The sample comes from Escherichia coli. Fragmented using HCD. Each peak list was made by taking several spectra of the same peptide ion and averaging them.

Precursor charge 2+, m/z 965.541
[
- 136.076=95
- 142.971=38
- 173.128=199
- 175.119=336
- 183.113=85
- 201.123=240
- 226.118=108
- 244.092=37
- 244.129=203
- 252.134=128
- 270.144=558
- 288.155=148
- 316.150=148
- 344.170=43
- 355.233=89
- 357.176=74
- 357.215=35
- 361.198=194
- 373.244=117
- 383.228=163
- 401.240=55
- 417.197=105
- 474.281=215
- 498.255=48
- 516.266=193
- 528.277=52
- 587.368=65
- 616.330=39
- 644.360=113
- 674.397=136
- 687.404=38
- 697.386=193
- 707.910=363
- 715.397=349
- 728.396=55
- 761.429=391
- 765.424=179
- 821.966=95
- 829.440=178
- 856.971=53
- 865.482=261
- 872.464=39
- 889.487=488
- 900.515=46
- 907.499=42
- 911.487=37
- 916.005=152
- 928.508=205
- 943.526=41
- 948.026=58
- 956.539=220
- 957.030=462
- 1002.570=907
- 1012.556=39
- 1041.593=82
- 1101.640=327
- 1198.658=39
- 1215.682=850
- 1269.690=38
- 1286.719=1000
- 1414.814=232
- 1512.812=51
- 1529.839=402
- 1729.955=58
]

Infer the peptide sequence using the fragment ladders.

Precursor m/z = 965.541, charge = 2+, neutral mass = 1929.067 Da.

y series from the C-terminal end, starting value H2O + H+ (19.018):
y1 175.119: +156.101 = R
y2 361.198: +186.079 = W
y3 474.281: +113.083 = L/I
y4 587.368: +113.087 = L/I
y5 674.397: +87.029 = S
y6 761.429: +87.032 = S
y7 889.487: +128.058 = Q
y8 1002.570: +113.083 = L/I
y9 1101.640: +99.070 = V
y10 1215.682: +114.042 = N
y11 1286.719: +71.037 = A
y12 1414.814: +128.095 = K
y13 1529.839: +115.025 = D
y15 1729.955: +200.116 = maybe L/I + S, or T + V; order not shown
Subtract the last y ion from the whole peptide (MH+): 200.12 = maybe L/I + S, or T + V; order not shown

b ions read from the N-terminal end; the starting point is a proton (1.007):
b2 201.123: +200.116 = maybe L/I + S, or T + V; order not shown
b3 288.155: +87.032 = S
b4 401.240: +113.085 = L/I
b5 516.266: +115.026 = D
b6 644.360: +128.094 = K
b7 715.397: +71.037 = A
b8 829.440: +114.043 = N
b9 928.508: +99.068 = V
b10 1041.593: +113.085 = L/I

What the steps support is [200.116]SLDKANVLQSSLLWR; they leave the rest open. L stands for leucine or isoleucine, which have the same mass.

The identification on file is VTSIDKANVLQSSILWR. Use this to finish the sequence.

VT weighs 200.116, for the gap of 200.116.
The peptide's calculated mass is 1929.068 Da.

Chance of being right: 99%
Peak assignments: a2 173.128, y1 175.119, b2-H2O 183.113, b2 201.123, int(DK) 244.129, b3-H2O 270.144, b3 288.155, int(SID) 316.150, y2-NH3 344.170, int(IDK) 357.215, y2 361.198, a4 373.244, b4-H2O 383.228, b4 401.240, int(TSID) 417.197, y3 474.281, b5-H2O 498.255, b5 516.266, y4 587.368, b6 644.360, y5 674.397, a7 687.404, b7-H2O 697.386, y12(2+) 707.910, b7 715.397, y6 761.429, y13(2+) 765.424, y14(2+) 821.966, b8 829.440, y15-NH3(2+) 856.971, y15(2+) 865.482, y7-NH3 872.464, y7 889.487, a9 900.515, y16-NH3(2+) 907.499, b9-NH3 911.487, y16(2+) 916.005, b9 928.508, precursor-H2O(2+) 956.539, precursor-NH3(2+) 957.030, y8 1002.570, b10 1041.593, y9 1101.640, y10-NH3 1198.658, y10 1215.682, y11-NH3 1269.690, y11 1286.719, y12 1414.814, y13-NH3 1512.812, y13 1529.839, y15 1729.955